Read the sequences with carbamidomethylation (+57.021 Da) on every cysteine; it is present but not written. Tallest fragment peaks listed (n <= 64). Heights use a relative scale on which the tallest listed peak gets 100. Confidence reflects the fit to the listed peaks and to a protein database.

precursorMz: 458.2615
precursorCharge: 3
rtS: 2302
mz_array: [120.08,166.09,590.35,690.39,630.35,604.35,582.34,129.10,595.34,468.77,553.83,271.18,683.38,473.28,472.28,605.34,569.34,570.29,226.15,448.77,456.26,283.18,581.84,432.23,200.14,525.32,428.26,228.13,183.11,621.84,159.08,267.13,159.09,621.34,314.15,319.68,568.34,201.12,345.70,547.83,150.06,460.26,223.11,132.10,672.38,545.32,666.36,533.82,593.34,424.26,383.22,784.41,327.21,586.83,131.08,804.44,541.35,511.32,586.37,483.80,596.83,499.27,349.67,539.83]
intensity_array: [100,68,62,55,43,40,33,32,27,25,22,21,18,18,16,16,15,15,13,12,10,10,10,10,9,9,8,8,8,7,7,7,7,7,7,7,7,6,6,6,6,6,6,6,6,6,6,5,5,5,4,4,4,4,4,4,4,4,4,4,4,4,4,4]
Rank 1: IGRELNPRIGTF
Estimated probability: 0.99
PTMs: none
Calculated mass: 1371.7623 Da
Precursor error: +0.3 ppm
Backbone bonds with an ion: 9 of 11
Protein match: Delta(14)-sterol reductase LBR (LBR, Q14739)
Species: Homo sapiens
Neutral mass: 1371.763 Da
Order not shown by the fragments: G2-E4
Fragment assignments:
Imm-F: 120.08
internal GT-CO: 131.08
internal GT: 159.08
y1: 166.09
internal LN-CO: 200.14
internal LN: 228.13
y2: 267.13
y6++: 345.70
internal PRIG: 424.26
a4: 428.26
b4: 456.26
b8-NH3++: 460.26
b8++: 468.77
b9++: 525.32
b10-NH3++: 545.32
b10++: 553.83
b5: 569.34
y5: 593.34
b11-H2O++: 595.34
b11++: 604.35
y11-H2O++: 621.34
y11-NH3++: 621.84
y11++: 630.35
b6-NH3: 666.36
y6-H2O: 672.38
b6: 683.38
y6: 690.39
y7: 804.44

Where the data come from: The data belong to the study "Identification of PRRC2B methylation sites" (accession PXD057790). The sample comes from Homo sapiens. Sample details: strain: HEK 293T; extract: chymotrypsin digest. The protease here was chymotrypsin. For these measurements the instrument was Q Exactive and fragmentation was done by HCD.